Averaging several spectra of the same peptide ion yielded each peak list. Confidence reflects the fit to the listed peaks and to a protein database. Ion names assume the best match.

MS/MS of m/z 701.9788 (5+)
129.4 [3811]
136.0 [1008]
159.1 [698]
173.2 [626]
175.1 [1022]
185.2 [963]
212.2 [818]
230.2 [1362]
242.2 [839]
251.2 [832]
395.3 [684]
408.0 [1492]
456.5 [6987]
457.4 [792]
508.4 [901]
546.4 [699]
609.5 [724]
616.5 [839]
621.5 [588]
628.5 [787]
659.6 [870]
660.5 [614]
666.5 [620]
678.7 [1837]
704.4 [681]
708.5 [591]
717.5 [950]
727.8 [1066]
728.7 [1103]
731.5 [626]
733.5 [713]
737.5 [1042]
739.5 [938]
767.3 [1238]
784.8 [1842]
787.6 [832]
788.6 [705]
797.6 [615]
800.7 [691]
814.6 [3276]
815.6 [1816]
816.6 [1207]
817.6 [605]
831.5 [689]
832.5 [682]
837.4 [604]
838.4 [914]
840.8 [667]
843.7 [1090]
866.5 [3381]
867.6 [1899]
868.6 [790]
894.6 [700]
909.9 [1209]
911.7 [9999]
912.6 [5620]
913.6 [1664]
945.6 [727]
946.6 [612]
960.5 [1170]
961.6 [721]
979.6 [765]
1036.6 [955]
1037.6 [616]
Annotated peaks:
ion	m/z
y1 +R	175.1
y5	616.5
y6 +T	717.5
y7 +P	814.6
y7^2+	408.0
y8 +P	911.7
y8^2+	456.5
y11^2+ +TTK	621.5
y13^2+ +GG	678.7
y15^2+ +LV	784.8
y17^2+ +HL	909.9
b2 +AS	159.1
b6	609.5
b7 +G	666.5
b8 +A	737.5
b9 +E	866.5
b10 +I	979.6
b11 +G	1036.6
y7-NH3	797.6
y8-NH3	894.6
b3-H2O	242.2
y7 isotope	815.6
b9 isotope	867.6
y8 isotope	912.6
b11 isotope	1037.6
ID: ASTVLHGAEIGATTDYTHLLVGGTTKPPTSLQIR
ID confidence: 99%
Alternative assignments: none found
PTMs: none | Monoisotopic mass: 3504.8576 Da | Intensity explained: 58%

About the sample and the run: Source species: Zea mays. Fragmentation mode: HCD. The fragment scans are low resolution (about ±0.5 m/z).